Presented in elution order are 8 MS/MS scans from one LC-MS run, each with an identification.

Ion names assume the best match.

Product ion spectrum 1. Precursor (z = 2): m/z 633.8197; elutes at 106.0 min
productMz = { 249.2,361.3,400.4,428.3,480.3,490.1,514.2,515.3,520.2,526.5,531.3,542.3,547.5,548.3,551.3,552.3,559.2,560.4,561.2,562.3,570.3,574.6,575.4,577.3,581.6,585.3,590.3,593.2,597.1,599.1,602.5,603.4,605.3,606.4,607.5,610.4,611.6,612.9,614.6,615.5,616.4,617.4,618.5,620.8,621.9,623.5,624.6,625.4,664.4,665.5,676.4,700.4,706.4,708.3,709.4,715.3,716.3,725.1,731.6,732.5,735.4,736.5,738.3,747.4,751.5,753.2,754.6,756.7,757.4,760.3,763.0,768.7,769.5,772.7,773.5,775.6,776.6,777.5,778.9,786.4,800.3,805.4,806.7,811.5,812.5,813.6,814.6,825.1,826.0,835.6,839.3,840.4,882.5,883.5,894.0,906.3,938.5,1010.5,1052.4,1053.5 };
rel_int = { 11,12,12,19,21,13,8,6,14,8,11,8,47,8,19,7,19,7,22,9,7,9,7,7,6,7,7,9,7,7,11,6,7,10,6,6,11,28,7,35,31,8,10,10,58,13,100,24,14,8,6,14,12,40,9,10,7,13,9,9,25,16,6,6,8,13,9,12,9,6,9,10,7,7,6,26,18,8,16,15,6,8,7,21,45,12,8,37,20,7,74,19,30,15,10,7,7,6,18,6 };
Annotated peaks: [(361.3, "y2 +WR"), (490.1, "y3 +E"), (561.2, "y4 +A"), (708.3, "y5 +F"), (839.3, "y6 +M"), (938.5, "y7 +V"), (1052.4, "y8 +N"), (577.3, "y9^2 +T"), (428.3, "b4"), (559.2, "b5 +M"), (706.4, "b6 +F"), (906.3, "b8 +AE"), (760.3, "b7-NH3"), (624.6, "precursor-H2O^2"), (560.4, "b5+i"), (562.3, "y4+i"), (709.4, "y5+i"), (840.4, "y6+i"), (1053.5, "y8+i")]
Ranking:
1. LTNVMFAEWR	99%
Theoretical neutral mass: 1265.6227 Da; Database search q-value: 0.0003

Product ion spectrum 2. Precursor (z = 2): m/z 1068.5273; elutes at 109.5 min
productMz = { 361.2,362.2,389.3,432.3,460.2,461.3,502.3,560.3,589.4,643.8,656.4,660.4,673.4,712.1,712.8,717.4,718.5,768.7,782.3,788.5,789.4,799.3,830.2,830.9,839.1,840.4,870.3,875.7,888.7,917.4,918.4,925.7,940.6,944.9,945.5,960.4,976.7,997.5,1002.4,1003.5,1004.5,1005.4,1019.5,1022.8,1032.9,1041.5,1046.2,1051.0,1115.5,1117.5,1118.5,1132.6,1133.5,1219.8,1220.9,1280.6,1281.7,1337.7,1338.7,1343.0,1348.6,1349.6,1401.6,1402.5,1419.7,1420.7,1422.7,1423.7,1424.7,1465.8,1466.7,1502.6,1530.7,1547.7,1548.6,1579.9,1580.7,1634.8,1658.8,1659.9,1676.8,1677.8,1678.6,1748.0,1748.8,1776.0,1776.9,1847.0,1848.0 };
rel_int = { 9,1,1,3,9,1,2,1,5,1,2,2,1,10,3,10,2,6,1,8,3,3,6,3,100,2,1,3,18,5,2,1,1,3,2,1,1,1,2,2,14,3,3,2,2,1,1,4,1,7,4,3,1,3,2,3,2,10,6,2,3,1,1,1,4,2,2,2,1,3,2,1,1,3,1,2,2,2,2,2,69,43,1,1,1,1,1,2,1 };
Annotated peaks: [(502.3, "y4"), (589.4, "y5 +S"), (660.4, "y6 +A"), (717.4, "y7 +G"), (788.5, "y8 +A"), (917.4, "y9 +E"), (1004.5, "y10 +S"), (1117.5, "y11 +L"), (1280.6, "y12 +Y"), (1337.7, "y13 +G"), (1465.8, "y14 +Q"), (1676.8, "y16 +PN"), (839.1, "y16^2"), (888.7, "y17^2 +V"), (361.2, "b3 +SC[Carbamidomethyl]L"), (460.2, "b4 +V"), (799.3, "b7 +PNQ"), (1019.5, "b9 +GY"), (1132.6, "b10 +L"), (1348.6, "b12 +SE"), (1419.7, "b13 +A"), (1547.7, "b15 +GA"), (1634.8, "b16 +S"), (1659.9, "y16-NH3"), (432.3, "a4"), (362.2, "b3+i"), (461.3, "b4+i"), (718.5, "y7+i"), (789.4, "y8+i"), (918.4, "y9+i"), (1005.4, "y10+i"), (1118.5, "y11+i"), (1133.5, "b10+i"), (1281.7, "y12+i"), (1338.7, "y13+i"), (1349.6, "b12+i"), (1420.7, "b13+i"), (1466.7, "y14+i"), (1548.6, "b15+i"), (1677.8, "y16+i")]
Ranking:
1. SC[Carbamidomethyl]LVPNQGYLSEAGASLVDR	99%
Theoretical neutral mass: 2135.0317 Da; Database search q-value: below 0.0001

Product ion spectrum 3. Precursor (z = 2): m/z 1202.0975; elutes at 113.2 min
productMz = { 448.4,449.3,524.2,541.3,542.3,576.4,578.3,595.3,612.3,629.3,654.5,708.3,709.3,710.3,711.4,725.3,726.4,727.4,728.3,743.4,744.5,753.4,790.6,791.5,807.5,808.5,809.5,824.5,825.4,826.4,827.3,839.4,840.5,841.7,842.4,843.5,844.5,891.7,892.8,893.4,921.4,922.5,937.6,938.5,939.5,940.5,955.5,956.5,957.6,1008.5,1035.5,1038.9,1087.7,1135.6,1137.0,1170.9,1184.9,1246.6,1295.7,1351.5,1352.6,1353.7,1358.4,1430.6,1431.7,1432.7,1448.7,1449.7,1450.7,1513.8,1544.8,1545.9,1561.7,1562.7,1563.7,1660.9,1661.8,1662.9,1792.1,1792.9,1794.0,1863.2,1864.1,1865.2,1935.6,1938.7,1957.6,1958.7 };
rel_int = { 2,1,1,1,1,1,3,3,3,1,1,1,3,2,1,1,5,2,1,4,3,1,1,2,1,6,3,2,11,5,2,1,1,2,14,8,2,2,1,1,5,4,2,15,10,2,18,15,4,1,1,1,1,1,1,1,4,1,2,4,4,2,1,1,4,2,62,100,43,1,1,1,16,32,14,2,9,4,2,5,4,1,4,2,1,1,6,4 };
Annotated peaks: [(448.4, "y4"), (1351.5, "y13"), (1448.7, "y14 +P"), (1561.7, "y15 +L"), (1660.9, "y16 +V"), (612.3, "b7"), (743.4, "b8 +M"), (842.4, "b9 +V"), (955.5, "b10 +L"), (1431.7, "y14-NH3"), (595.3, "b7-NH3"), (726.4, "b8-NH3"), (824.5, "b9-H2O"), (825.4, "b9-NH3"), (938.5, "b10-NH3"), (727.4, "b8-NH3+i"), (826.4, "b9-NH3+i"), (843.5, "b9+i"), (939.5, "b10-NH3+i"), (1352.6, "y13+i"), (1432.7, "y14-NH3+i")]
Ranking:
1. NANVAAAMVLPGC[Carbamidomethyl]QDTGTAIIMGK	90%
Theoretical neutral mass: 2402.1756 Da; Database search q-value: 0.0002

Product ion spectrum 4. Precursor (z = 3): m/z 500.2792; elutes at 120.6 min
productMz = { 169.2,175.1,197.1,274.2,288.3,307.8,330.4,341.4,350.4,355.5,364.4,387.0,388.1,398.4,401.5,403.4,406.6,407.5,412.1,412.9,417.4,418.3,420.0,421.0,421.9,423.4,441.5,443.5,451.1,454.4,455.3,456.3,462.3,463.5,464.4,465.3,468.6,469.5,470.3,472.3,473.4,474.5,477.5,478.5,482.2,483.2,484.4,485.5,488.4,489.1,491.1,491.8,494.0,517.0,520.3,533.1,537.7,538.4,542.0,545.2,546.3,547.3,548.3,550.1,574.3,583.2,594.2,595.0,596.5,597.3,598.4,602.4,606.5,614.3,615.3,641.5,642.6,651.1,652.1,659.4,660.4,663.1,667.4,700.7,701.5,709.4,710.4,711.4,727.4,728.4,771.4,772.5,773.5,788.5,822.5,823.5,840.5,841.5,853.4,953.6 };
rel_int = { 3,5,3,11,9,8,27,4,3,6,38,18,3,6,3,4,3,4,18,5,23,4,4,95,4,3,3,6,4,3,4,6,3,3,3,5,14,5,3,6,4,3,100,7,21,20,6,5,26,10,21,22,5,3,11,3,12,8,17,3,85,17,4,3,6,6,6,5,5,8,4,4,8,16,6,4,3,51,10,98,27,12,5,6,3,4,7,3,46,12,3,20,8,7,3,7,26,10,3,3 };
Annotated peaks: [(175.1, "y1 +R"), (288.3, "y2 +L"), (417.4, "y3 +E"), (546.3, "y4 +E"), (659.4, "y5 +L"), (330.4, "y5^2"), (772.5, "y6 +L"), (387.0, "y6^2"), (614.3, "b6"), (727.4, "b7 +L"), (364.4, "b7^2"), (840.5, "b8 +L"), (421.0, "b8^2"), (953.6, "b9 +L"), (477.5, "b9^2"), (542.0, "b10^2 +E"), (606.5, "b11^2 +E"), (663.1, "b12^2 +L"), (482.2, "b5-H2O"), (418.3, "y3+i"), (547.3, "y4+i"), (615.3, "b6+i"), (660.4, "y5+i"), (728.4, "b7+i"), (773.5, "y6+i"), (841.5, "b8+i")]
Ranking:
1. QGSNINLLLEELR	99%
Theoretical neutral mass: 1497.8151 Da; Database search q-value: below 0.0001; From protein: Small ribosomal subunit protein mS31 (A0A8W8JDX6)

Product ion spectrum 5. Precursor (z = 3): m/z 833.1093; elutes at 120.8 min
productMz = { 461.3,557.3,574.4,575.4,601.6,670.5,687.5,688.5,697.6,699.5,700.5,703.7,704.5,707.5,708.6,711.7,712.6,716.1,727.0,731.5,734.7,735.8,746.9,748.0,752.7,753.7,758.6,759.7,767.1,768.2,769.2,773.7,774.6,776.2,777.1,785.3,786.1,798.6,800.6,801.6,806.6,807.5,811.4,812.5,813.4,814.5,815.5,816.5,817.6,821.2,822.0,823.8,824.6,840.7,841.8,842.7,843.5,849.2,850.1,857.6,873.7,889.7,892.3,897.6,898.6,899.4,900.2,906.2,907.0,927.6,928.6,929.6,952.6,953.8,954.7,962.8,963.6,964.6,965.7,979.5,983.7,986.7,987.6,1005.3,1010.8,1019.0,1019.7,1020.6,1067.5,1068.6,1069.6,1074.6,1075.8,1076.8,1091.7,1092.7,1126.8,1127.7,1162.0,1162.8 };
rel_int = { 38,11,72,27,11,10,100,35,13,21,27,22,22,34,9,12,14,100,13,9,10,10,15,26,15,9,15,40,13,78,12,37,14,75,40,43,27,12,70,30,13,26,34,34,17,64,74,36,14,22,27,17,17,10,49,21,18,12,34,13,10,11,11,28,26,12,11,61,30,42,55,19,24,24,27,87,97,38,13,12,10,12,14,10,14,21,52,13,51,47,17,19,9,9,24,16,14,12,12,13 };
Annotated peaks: [(461.3, "y4"), (574.4, "y5 +L"), (687.5, "y6 +I"), (800.6, "y7 +L"), (963.6, "y8 +Y"), (1091.7, "y9 +Q"), (716.1, "y12^2 +PNQ"), (773.7, "y13^2 +D"), (873.7, "y15^2 +AE"), (952.6, "b8"), (1067.5, "b9 +D"), (768.2, "b13^2"), (906.2, "b15^2 +YL"), (962.8, "b16^2 +I"), (1126.8, "b19^2 +LNT"), (806.6, "b7-NH3"), (575.4, "y5+i"), (688.5, "y6+i"), (801.6, "y7+i"), (964.6, "y8+i"), (1092.7, "y9+i")]
Ranking:
1. FIHLLQAEDPNQQYLILNTAR	99%
Theoretical neutral mass: 2496.3125 Da; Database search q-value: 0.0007

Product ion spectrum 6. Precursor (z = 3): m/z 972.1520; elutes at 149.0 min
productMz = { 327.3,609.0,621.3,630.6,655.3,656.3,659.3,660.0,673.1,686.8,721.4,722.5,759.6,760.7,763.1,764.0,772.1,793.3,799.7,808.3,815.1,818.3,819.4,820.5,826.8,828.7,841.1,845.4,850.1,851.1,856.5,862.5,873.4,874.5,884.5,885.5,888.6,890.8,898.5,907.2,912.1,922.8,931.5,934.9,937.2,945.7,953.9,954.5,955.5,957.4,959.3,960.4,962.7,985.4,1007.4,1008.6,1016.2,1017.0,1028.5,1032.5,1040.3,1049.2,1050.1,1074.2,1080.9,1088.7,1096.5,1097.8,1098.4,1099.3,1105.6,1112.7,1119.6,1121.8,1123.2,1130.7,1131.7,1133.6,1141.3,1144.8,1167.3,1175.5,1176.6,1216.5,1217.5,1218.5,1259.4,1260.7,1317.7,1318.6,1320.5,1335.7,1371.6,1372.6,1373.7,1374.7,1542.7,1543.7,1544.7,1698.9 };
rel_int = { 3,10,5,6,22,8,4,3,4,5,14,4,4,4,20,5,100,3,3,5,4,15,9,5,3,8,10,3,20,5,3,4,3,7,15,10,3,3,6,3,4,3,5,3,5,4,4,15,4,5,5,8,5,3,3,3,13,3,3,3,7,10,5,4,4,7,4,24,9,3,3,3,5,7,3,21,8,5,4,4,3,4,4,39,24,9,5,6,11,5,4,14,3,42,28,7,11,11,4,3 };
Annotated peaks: [(655.3, "y5"), (818.3, "y6 +Y"), (931.5, "y7 +L"), (1032.5, "y8 +T"), (1119.6, "y9 +S"), (1216.5, "y10 +P"), (609.0, "y10^2"), (1317.7, "y11 +T"), (659.3, "y11^2"), (1542.7, "y13 +PQ"), (772.1, "y13^2"), (828.7, "y14^2 +L"), (1016.2, "y17^2 +PDY"), (1097.8, "y18^2 +Y"), (1175.5, "y20^2 +GV"), (721.4, "b8"), (884.5, "b9 +Y"), (1096.5, "b11 +PD"), (1372.6, "b13 +YL"), (1698.9, "b16 +PQT"), (850.1, "b16^2"), (898.5, "b17^2 +P"), (1049.2, "b20^2 +STL"), (1130.7, "b21^2 +Y"), (1260.7, "b23^2 +PY"), (841.1, "b16-H2O^2"), (856.5, "a9"), (656.3, "y5+i"), (722.5, "b8+i"), (819.4, "y6+i"), (885.5, "b9+i"), (1217.5, "y10+i"), (1318.6, "y11+i"), (1373.7, "b13+i"), (1543.7, "y13+i")]
Ranking:
1. VGHSALGVYPDYLPQTPSTLYPYGYR	99%
Theoretical neutral mass: 2913.4337 Da; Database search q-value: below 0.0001

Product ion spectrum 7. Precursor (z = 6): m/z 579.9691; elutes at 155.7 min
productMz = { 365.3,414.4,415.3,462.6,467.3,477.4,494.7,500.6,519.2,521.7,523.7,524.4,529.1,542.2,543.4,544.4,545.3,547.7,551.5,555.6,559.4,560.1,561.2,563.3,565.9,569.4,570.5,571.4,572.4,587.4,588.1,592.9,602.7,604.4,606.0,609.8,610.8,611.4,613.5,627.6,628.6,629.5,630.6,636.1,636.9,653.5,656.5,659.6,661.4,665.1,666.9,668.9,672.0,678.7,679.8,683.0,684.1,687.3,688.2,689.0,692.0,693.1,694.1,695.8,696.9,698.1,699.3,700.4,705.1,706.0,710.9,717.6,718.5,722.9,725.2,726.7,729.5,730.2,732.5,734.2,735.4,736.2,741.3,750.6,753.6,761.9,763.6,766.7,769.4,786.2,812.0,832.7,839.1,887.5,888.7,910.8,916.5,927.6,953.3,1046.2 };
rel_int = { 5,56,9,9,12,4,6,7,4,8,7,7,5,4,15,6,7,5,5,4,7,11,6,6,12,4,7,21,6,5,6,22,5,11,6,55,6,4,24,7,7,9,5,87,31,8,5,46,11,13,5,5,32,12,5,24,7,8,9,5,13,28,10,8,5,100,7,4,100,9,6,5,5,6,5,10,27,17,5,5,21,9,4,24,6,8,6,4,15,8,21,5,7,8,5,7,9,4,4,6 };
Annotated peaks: [(414.4, "y4"), (543.4, "y5 +E"), (729.5, "y6 +W"), (693.1, "y12^2"), (750.6, "y13^2 +D"), (786.2, "y14^2 +A"), (661.4, "b11^2"), (592.9, "b15^3"), (636.1, "b16^3 +E"), (659.6, "b17^3 +A"), (698.1, "b18^3 +D"), (769.4, "b20^3 +LT"), (812.0, "b21^3 +K"), (916.5, "b24^3 +PES"), (467.3, "b4-NH3"), (415.3, "y4+i"), (544.4, "y5+i")]
Ranking:
1. LKELC[Carbamidomethyl]PDAKHELELVEADLTKPESWEPAVK	99%
Theoretical neutral mass: 3473.7752 Da; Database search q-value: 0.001

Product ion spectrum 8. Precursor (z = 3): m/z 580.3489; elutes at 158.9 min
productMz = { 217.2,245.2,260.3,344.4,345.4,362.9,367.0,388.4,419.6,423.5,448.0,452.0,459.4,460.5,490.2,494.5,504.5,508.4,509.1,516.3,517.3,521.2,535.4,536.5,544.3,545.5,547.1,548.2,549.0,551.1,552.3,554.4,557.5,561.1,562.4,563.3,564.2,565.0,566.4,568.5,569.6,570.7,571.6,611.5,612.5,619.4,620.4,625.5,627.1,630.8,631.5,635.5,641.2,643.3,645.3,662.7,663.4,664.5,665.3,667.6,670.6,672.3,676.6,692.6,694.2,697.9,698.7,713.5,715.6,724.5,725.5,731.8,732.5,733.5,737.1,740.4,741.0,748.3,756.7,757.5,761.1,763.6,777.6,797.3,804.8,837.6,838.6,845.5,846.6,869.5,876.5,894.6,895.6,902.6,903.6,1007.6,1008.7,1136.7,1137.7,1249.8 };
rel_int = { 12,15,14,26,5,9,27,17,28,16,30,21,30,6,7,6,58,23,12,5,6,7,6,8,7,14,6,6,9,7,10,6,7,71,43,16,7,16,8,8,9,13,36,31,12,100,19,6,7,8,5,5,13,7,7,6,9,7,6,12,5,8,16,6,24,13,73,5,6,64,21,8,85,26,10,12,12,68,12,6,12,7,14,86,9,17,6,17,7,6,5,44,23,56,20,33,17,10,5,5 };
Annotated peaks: [(260.3, "y2 +IK"), (388.4, "y3 +Q"), (459.4, "y4 +A"), (619.4, "y5 +C[Carbamidomethyl]"), (732.5, "y6 +I"), (367.0, "y6^2"), (845.5, "y7 +I"), (423.5, "y7^2"), (902.6, "y8 +G"), (452.0, "y8^2"), (508.4, "y9^2 +L"), (565.0, "y10^2 +I"), (698.7, "y13^2 +PGI"), (748.3, "y14^2 +V"), (804.8, "y15^2 +L"), (245.2, "b2 +ML"), (344.4, "b3 +V"), (611.5, "b6 +PGI"), (724.5, "b7 +I"), (837.6, "b8 +L"), (419.6, "b8^2"), (894.6, "b9 +G"), (448.0, "b9^2"), (1007.6, "b10 +I"), (504.5, "b10^2"), (561.1, "b11^2 +I"), (641.2, "b12^2 +C[Carbamidomethyl]"), (676.6, "b13^2 +A"), (740.4, "b14^2 +Q"), (797.3, "b15^2 +I"), (667.6, "b13-H2O^2"), (217.2, "a2"), (460.5, "y4+i"), (612.5, "b6+i"), (620.4, "y5+i"), (725.5, "b7+i"), (733.5, "y6+i"), (838.6, "b8+i"), (846.6, "y7+i"), (895.6, "b9+i"), (903.6, "y8+i"), (1008.7, "b10+i")]
Ranking:
1. MLVPGIILGIIC[Carbamidomethyl]AQIK	99%
Theoretical neutral mass: 1738.0249 Da; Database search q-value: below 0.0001; From protein: Uncharacterized protein (A0A8W8KRI6)

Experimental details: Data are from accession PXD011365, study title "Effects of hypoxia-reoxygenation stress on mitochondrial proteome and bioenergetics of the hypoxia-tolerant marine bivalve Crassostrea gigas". The origin of the sample is Magallana gigas. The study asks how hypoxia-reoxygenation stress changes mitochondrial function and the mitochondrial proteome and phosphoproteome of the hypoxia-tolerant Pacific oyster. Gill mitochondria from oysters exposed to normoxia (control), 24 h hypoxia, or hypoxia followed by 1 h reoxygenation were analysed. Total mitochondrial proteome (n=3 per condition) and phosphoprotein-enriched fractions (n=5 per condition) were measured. Experimental condition: material: gill mitochondria; extract: phosphoprotein-enriched mitochondrial proteins. Proteolytic enzyme: trypsin. Fragmentation method: CID. MS2 resolution: low (0.5 m/z tolerance).